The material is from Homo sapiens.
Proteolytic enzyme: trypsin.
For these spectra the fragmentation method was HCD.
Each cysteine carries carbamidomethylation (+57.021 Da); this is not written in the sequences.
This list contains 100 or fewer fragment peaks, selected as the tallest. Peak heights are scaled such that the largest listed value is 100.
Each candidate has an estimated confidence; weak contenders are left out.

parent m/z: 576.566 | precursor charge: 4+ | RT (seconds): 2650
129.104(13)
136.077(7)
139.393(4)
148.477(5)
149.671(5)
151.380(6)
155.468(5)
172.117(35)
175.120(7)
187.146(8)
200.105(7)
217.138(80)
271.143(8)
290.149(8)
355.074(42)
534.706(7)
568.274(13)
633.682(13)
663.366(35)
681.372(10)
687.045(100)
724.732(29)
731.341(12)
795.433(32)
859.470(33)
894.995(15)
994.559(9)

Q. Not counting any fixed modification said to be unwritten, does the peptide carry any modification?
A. No reportable modification.

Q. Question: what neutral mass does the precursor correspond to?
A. The neutral mass is 2302.235 Da, from (m/z − 1.00728) × 4.

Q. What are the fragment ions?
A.
175.120	y(1) +R
568.274	y(4) +YTE
731.341	y(5) +Y
795.433	y(12)²⁺
859.470	y(13)²⁺ +K
894.995	y(14)²⁺ +A
994.559	y(16)²⁺ +AQ
663.366	y(16)³⁺
687.045	y(17)³⁺ +A
724.732	y(18)³⁺ +I
633.682	b(16)³⁺
217.138	a(2)
200.105	int(AQ)
271.143	int(AAQ)
136.077	imm(Y)

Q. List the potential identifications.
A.
* MIAAQAKLVYQLNKYYTER | confident

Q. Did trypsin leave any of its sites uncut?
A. It contains 2, located after K7 and K14.

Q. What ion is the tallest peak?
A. The ion y(17)³⁺ accounts for m/z 687.045: the last 17 residues (AAQAKLVYQLNKYYTER), charge 3+.

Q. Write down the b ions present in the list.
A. b16.